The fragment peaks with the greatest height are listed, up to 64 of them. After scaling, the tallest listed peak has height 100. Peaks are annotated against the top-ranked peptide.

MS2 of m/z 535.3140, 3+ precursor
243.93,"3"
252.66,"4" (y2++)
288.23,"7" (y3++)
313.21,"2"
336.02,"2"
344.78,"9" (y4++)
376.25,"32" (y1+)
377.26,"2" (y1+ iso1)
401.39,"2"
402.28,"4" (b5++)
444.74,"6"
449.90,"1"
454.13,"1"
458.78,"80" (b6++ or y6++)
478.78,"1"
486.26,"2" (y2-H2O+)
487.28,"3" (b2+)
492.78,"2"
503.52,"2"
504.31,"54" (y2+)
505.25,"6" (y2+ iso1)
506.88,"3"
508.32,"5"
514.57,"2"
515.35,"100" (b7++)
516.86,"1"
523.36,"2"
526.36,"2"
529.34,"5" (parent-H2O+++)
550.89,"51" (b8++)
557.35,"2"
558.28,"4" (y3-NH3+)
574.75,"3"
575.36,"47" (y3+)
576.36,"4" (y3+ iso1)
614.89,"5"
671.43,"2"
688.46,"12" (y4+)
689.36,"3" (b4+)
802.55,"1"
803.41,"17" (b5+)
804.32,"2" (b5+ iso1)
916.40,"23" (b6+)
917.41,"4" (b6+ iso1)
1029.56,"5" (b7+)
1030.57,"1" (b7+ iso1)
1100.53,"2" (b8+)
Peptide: (+229.16)-QEMANILAQK(+229.16) 0.99
Modified residues: a TMT 6/10/11-plex tag on the N-terminus and a TMT 6/10/11-plex tag on K10 | Formula: C64[13C]8H124N16[15N]2O20S | Share of listed intensity explained: 91% | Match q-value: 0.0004 | Neutral mass: 1602.920 Da

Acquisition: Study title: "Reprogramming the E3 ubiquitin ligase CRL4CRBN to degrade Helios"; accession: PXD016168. Species sampled: Homo sapiens. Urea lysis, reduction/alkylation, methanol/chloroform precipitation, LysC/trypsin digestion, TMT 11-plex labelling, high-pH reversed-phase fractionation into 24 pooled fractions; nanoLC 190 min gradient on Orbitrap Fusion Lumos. Recorded for this sample: run type: fraction series; strain: Jurkat; material: cells; health: T-cell acute lymphoblastic leukemia cell line; time: 4 hours; tmt channels: vehicle (DMSO) x3, ALV1 1 µM, ALV2 1 µM; fraction: 2. The sample was digested using trypsin. MS/MS on Orbitrap Fusion Lumos, fragmentation by CID. Fragments were measured at unit resolution, so match them within 0.5 m/z.